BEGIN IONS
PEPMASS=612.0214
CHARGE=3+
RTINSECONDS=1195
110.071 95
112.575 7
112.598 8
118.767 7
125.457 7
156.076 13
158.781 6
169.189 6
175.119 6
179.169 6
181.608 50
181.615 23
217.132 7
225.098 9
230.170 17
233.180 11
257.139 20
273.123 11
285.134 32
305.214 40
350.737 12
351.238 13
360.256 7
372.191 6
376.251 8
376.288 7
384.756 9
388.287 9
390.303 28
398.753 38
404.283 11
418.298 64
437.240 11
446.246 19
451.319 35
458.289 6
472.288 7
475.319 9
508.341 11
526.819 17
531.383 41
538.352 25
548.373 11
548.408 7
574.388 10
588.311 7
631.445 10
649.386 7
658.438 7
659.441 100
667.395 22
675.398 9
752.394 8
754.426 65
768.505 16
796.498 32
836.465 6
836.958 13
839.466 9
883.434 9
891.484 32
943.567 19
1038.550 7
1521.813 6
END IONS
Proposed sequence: [TMTpro]-ILQHFHSESK[TMTpro]
Match confidence: 99%
Mods: a TMTpro tag on the N-terminus and a TMTpro tag on K10
Theoretical neutral mass: 1833.0394 Da
Error: +1.6 ppm
Explained intensity: 66%
Bond coverage: 9 of 9
From protein: Glutamine amidotransferase-like class 1 domain-containing protein 1 (GATD1, Q8NB37)
Protein's organism: Homo sapiens
Precursor neutral mass: 1833.042 Da
Order taken from the database: none
Peaks accounted for: imm(H) (110.071), internal HS (225.098), internal HF-CO (257.139), internal HF (285.134), whole tag (305.214), a1 (390.303), b4++ (398.753), b1 (418.298), y5-H2O++ (437.240), y5++ (446.246), y1 (451.319), b5++ (472.288), b2 (531.383), y2 (538.352), y7++ (588.311), a3 (631.445), y3-H2O (649.386), b3 (659.441), y3 (667.395), y4 (754.426), a4 (768.505), b4 (796.498), y5 (891.484), b5 (943.567), y6 (1038.550)

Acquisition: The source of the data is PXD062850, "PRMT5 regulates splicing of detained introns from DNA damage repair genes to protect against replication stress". Organism: Homo sapiens. The sample was digested using trypsin. Mass spectrometer Orbitrap Eclipse, fragmentation HCD.